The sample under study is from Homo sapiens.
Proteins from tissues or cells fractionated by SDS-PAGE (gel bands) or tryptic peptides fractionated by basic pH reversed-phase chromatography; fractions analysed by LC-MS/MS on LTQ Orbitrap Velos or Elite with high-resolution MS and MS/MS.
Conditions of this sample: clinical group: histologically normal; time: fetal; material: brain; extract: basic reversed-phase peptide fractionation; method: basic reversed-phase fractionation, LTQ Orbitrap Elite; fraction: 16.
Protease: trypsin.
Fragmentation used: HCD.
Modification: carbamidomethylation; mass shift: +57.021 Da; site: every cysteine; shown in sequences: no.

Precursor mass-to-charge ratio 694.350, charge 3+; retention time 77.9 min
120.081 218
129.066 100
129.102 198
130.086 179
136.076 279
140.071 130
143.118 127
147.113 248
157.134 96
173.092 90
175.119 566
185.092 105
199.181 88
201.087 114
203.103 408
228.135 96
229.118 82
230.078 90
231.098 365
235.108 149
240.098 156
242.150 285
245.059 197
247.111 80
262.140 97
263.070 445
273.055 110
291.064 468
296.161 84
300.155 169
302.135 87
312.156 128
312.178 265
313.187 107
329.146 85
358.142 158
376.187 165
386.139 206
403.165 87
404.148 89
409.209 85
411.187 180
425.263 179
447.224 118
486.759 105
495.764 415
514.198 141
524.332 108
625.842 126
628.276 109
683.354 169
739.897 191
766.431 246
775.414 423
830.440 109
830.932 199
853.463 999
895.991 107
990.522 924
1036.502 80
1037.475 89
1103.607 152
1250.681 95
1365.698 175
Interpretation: ECLQ[+0.9840]ALDFLHSNQVIHR
Est. probability: 50%
Next best: ECLQALDFLHSNQVIHR selected as M+1 (50%)
A deamidated peptide is hard to tell from a heavier isotope of the unmodified one.
Protein: Serine/threonine-protein kinase PAK 3 (PAK3, O75914); Organism: Homo sapiens; Neutral mass: 2080.028 Da
Peak annotations, taking the likeliest candidate:
120.081 imm F
173.092 int Q[+0.9840]A-28
175.119 y1
201.087 int Q[+0.9840]A
228.135 int QV
229.118 int LD
300.155 int ALD
312.178 y2
376.187 int LDF
403.165 b3
425.263 y3
447.224 int ALDF
486.759 y8-18(2+)
495.764 y8(2+)
514.198 b4-18
524.332 y4
625.842 y10(2+)
683.354 y11(2+)
739.897 y12(2+)
766.431 y6
775.414 y13(2+)
830.932 y14-18(2+)
853.463 y7
990.522 y8
1103.607 y9
1250.681 y10
1365.698 y11